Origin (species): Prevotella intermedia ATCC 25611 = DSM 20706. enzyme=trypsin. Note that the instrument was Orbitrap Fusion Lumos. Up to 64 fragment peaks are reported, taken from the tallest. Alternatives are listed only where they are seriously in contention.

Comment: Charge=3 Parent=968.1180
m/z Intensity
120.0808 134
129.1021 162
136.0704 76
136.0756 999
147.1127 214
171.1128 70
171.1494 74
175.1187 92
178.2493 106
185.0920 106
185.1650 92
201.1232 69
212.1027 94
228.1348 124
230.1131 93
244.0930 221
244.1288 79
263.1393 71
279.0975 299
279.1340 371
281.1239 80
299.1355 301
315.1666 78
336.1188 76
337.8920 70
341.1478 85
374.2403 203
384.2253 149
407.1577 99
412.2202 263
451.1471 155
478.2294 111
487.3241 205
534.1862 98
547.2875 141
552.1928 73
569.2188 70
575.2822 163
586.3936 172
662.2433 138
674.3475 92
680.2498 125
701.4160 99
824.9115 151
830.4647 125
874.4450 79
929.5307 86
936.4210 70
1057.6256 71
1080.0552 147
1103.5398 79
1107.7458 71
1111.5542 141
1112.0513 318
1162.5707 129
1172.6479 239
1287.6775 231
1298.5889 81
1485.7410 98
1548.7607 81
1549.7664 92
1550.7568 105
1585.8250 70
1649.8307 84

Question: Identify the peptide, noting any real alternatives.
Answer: GDYDQTPSNLYVM[Oxidation]DN[Deamidated]DKVEDVLNIK
Estimated confidence: 95%
Lower-ranked matches: none found

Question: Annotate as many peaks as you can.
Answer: y1-H2O 129.1021; imm. Y 136.0756; y1 147.1127; internal PS 185.0920; internal QT-H2O 212.1027; internal NL 228.1348; internal QT 230.1131; internal DQ 244.0930; internal DK 244.1288; internal YV 263.1393; internal DY 279.0975; internal PSN-H2O 281.1239; internal PSN 299.1355; internal SNL 315.1666; b3 336.1188; y3 374.2403; internal YDQ 407.1577; internal PSNL 412.2202; b4 451.1471; internal SNLY 478.2294; y4 487.3241; internal PSNLY 575.2822; y5 586.3936; b6-H2O 662.2433; internal PSNLYV 674.3475; b6 680.2498; y6 701.4160; y14^2 824.9115; y7 830.4647; y8 929.5307; y9 1057.6256; y19-NH3^2 1103.5398; y19^2 1112.0513; y20^2 1162.5707; y10 1172.6479; y11 1287.6775; y13-CH4SO 1485.7410

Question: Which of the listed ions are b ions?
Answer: b3, b4 and b6.

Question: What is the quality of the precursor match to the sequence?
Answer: Against the calculated m/z of 968.1148, the error is +3.3 ppm.